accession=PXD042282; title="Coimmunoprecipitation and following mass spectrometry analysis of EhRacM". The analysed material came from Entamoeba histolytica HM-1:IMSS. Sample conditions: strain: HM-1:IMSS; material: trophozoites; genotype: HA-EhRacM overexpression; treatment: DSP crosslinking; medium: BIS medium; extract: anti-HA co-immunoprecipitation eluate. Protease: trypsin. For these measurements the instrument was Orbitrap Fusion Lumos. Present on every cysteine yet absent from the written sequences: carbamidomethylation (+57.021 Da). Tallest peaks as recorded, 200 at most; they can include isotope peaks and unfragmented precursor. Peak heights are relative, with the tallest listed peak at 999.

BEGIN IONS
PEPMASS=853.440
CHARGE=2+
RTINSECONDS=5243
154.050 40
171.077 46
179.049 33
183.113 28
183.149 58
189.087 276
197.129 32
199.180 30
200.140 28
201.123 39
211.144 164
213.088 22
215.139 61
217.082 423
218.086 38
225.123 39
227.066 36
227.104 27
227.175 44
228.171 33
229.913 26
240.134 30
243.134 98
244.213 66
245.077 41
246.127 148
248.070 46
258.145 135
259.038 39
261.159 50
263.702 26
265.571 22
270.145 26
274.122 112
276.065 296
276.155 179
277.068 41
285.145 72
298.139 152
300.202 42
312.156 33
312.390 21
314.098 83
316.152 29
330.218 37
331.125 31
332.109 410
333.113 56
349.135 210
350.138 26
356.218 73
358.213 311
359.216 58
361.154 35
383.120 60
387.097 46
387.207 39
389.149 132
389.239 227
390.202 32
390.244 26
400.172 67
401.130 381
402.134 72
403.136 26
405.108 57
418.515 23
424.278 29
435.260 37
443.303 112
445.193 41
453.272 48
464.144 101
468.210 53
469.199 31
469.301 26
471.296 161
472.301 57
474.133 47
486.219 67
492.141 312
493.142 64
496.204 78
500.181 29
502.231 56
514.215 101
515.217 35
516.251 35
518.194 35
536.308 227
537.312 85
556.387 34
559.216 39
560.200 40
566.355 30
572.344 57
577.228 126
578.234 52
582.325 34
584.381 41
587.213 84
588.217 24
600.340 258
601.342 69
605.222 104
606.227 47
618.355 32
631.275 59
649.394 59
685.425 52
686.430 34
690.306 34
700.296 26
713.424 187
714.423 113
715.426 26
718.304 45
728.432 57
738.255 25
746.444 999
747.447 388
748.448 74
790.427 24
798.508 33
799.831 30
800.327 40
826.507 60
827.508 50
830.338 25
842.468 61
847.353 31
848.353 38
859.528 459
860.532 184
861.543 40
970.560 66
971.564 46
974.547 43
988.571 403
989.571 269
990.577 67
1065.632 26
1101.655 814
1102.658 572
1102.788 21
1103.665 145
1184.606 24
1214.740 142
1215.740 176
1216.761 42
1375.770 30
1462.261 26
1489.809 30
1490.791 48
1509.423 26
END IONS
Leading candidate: SEDCILELPLFIEK, secure
Molecular formula: C77H124N16O25S; Theoretical neutral mass: 1704.8644 Da; Matched intensity: 73%; Backbone bonds with an ion: 11 of 13; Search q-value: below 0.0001; From protein: Leucine-rich repeat containing protein (EHI_164460, B1N3D5); Location: 338-351; Precursor neutral mass: 1704.865 Da
Annotation: 276.155 = y_2 +EK, 389.239 = y_3 +I, 536.308 = y_4 +F, 649.394 = y_5 +L, 746.444 = y_6 +P, 859.528 = y_7 +L, 988.571 = y_8 +E, 1101.655 = y_9 +L, 1214.740 = y_10 +I, 1489.809 = y_12 +DC, 217.082 = b_2 +SE, 332.109 = b_3 +D, 492.141 = b_4 +C, 605.222 = b_5 +I, 718.304 = b_6 +L, 847.353 = b_7 +E, 258.145 = y_2-H2O, 728.432 = y_6-H2O, 970.560 = y_8-H2O, 314.098 = b_3-H2O, 474.133 = b_4-H2O, 587.213 = b_5-H2O, 700.296 = b_6-H2O, 189.087 = a_2, 464.144 = a_4, 577.228 = a_5, 183.149 = int LP-CO, 199.180 = int IL-CO, 211.144 = int LP, 215.139 = int LE-CO, 225.123 = int LE-H2O, 227.066 = int ED-H2O, 227.175 = int IL, 243.134 = int LE, 245.077 = int ED, 246.127 = int CI-CO, 248.070 = int DC-CO, 261.159 = int LF, 274.122 = int CI, 276.065 = int DC, 356.218 = int ILE, 358.213 = int PLF, 387.097 = int EDC-H2O, 387.207 = int CIL, 389.149 = int DCI, 390.202 = int FIE, 405.108 = int EDC, 453.272 = int LELP, 469.301 = int ILEL, 471.296 = int LPLF, 502.231 = int DCIL, 516.251 = int CILE, 518.194 = int EDCI, 600.340 = int PLFIE, 218.086 = b_2 M+1, 277.068 = int DC M+1, 333.113 = b_3 M+1, 359.216 = int PLF M+1, 390.244 = y_3 M+1, 472.301 = int LPLF M+1, 493.142 = b_4 M+1, 537.312 = y_4 M+1, 578.234 = a_5 M+1, 588.217 = b_5-H2O M+1, 601.342 = int PLFIE M+1, 606.227 = b_5 M+1, 747.447 = y_6 M+1, 748.448 = y_6 M+2, 860.532 = y_7 M+1, 971.564 = y_8-H2O M+1, 989.571 = y_8 M+1, 990.577 = y_8 M+2, 1102.658 = y_9 M+1, 1103.665 = y_9 M+2, 1215.740 = y_10 M+1